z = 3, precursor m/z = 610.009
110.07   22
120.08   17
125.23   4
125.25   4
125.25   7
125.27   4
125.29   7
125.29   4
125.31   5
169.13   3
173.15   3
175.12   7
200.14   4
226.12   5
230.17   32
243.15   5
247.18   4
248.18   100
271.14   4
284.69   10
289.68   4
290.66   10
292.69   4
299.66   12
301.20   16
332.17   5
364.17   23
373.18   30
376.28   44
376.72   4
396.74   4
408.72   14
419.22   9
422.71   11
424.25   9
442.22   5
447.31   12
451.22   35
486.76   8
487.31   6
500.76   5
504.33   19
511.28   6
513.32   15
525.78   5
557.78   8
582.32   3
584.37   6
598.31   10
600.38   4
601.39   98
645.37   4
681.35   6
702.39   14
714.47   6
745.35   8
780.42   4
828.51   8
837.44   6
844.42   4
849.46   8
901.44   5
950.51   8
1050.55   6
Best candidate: [TMT6plex]-GHSSM[Oxidation]VGVNLPQK[TMT6plex]
Est. probability: 99%
PTMs: a TMT 6/10/11-plex tag on the N-terminus, oxidation on M5 and a TMT 6/10/11-plex tag on K13; Formula: C73[13C]8H136N20[15N]2O23S; Calculated monoisotopic mass: 1827.0078 Da; Matched intensity: 59%; Cleavages seen: 11 of 12; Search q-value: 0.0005; Measured neutral mass: 1827.005 Da; Stretches of unproven order: G1-H2
Peak labels:
imm. H 110.07
int(PQ) 226.12
tag ion 230.17
int(GVN) 271.14
b4-18(2+) 290.66
b4(2+) 299.66
y3(2+) 301.20
b5-18(2+) 364.17
b5(2+) 373.18
y1 376.28
b6(2+) 422.71
b2 424.25
b7-18(2+) 442.22
b7(2+) 451.22
y2-17 487.31
b8(2+) 500.76
y2 504.33
b3 511.28
b9(2+) 557.78
b4 598.31
y3 601.39
b5-64 681.35
y4 714.47
b5 745.35
b6-64 780.42
y5 828.51
b7-64 837.44
b6 844.42
b7 901.44
b9-64 1050.55

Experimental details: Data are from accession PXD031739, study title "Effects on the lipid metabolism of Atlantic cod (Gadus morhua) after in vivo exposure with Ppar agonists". Organism: Gadus morhua. Cleaved with trypsin. Tandem mass spectra were obtained on Q Exactive by means of HCD fragmentation.